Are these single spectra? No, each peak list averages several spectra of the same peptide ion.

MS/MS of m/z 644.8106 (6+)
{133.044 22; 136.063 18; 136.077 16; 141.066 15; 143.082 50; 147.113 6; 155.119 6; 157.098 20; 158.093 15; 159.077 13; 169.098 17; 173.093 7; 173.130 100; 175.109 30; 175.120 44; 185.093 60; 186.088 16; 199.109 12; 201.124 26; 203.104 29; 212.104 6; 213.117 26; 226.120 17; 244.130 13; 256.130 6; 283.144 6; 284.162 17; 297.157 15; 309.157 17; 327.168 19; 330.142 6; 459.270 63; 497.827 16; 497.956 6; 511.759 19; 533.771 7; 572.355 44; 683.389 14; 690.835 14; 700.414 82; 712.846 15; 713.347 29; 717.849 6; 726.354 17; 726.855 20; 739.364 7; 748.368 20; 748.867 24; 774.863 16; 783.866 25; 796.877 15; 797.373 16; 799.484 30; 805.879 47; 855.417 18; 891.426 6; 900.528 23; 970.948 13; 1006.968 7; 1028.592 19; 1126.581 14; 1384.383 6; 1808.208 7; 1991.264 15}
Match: PTT(ph)VN(deam)GGTVHFKGEVVN(deam)AAC(cam)AVDAGSVDQTVQLGQVR
Probability: 0.60
Could also be: PTTVN(deam)GGT(ph)VHFKGEVVN(deam)AAC(cam)AVDAGSVDQTVQLGQVR, probability 0.15; PT(ph)TVN(deam)GGTVHFKGEVVN(deam)AAC(cam)AVDAGSVDQTVQLGQVR, probability 0.05; PTTVN(deam)GGTVHFKGEVVN(deam)AAC(cam)AVDAGS(ph)VDQTVQLGQVR, probability 0.05
Annotated peaks (first sequence): 133.044 (C(cam) immonium), 158.093 (y1-NH3+), 175.120 (y1+), 199.109 (b2+), 226.120 (int. GSV-H2O), 244.130 (int. GSV), 459.270 (y4+), 572.355 (y5+), 683.389 (y6-NH3+), 700.414 (y6+), 799.484 (y7+), 900.528 (y8+), 1028.592 (y9+)

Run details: Material from Escherichia coli was analysed. Fragmented using HCD.